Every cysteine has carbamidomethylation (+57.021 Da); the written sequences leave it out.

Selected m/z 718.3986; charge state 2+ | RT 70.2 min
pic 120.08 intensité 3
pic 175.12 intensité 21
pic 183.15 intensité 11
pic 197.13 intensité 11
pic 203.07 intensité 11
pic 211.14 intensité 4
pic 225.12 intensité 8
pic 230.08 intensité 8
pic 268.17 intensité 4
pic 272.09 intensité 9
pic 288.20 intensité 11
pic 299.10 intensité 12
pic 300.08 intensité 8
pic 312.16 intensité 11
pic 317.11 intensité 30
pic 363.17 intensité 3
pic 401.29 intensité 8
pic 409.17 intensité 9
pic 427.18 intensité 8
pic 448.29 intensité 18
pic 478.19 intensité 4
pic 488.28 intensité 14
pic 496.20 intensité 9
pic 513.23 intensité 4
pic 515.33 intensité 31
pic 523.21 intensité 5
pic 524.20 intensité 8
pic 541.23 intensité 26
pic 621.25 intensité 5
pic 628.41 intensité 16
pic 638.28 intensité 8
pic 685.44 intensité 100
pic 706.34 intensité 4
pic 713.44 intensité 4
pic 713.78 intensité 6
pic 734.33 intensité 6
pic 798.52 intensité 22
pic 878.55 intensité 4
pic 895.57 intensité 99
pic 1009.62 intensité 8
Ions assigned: {"175.12": "y_1", "288.20": "y_2", "401.29": "y_3", "515.33": "y_4", "628.41": "y_5", "685.44": "y_6", "798.52": "y_7", "895.57": "y_8", "448.29": "y_8++", "1009.62": "y_9", "225.12": "b_2", "312.16": "b_3", "427.18": "b_4", "541.23": "b_5", "638.28": "b_6", "878.55": "y_8-NH3", "409.17": "b_4-H2O", "523.21": "b_5-H2O", "524.20": "b_5-NH3", "621.25": "b_6-NH3", "734.33": "b_7-NH3", "197.13": "a_2", "513.23": "a_5", "183.15": "PL-CO internal", "203.07": "SD internal", "211.14": "PL internal", "230.08": "DN internal", "268.17": "PLG internal", "299.10": "SDN-H2O internal", "317.11": "SDN internal"}
Best candidate: (pyro)-QISDNPLGLNLLR (secure, 99%)
Intensity explained: 89%
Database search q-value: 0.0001
From protein: Slr0209 protein (slr0209, Q55782)
Protein positions: 182-194
Species: Synechocystis sp.
Order taken from the database: Q1-I2

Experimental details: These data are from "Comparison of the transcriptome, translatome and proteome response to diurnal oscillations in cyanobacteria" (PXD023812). Taxon: Synechocystis sp. PCC 6803 substr. GT-I. Sample details: strain: PCC 6803 substrain GT-I; material: cells; medium: BG-11; setting: turbidostat photobioreactor, artificial day-night light regime, 7% CO2. The digest was prepared with trypsin. Fragment spectra were generated by HCD and measured on Q Exactive HF.